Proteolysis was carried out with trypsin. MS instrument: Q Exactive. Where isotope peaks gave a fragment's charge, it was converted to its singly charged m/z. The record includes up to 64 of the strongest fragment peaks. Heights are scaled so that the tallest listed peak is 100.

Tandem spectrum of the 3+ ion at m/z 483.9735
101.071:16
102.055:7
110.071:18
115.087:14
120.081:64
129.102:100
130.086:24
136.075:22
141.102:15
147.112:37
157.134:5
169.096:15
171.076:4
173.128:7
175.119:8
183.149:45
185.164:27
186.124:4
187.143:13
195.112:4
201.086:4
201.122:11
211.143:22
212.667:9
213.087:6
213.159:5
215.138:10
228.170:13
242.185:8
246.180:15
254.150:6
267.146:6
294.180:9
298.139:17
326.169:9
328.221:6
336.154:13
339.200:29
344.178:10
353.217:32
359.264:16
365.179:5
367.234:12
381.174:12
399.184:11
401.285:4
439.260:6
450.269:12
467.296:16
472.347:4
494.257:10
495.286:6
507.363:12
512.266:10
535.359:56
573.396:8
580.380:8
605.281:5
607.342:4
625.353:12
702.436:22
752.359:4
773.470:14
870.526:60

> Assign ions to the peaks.
  101.071 imm(Q)
  102.055 imm(E)
  129.102 y1-H2O
  130.086 y1-NH3
  147.112 y1
  228.170 y2-H2O
  242.185 b2
  246.180 y2
  298.139 PAE internal
  326.169 ETI-H2O internal
  328.221 TIL internal
  339.200 PLQ internal
  344.178 ETI internal
  359.264 y3
  399.184 PAET internal
  439.260 b8(2+)
  467.296 KPLQ internal
  472.347 y4
  512.266 PAETI internal
  573.396 y5
  580.380 b5
  625.353 PAETIL internal
  702.436 y6
  773.470 y7
  870.526 y8

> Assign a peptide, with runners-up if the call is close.
#1 IKPLQPAETILVK (confidence 0.98)

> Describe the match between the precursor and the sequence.
From the calculated m/z, 483.9728, an error of +1.4 ppm follows.

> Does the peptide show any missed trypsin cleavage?
No missed sites.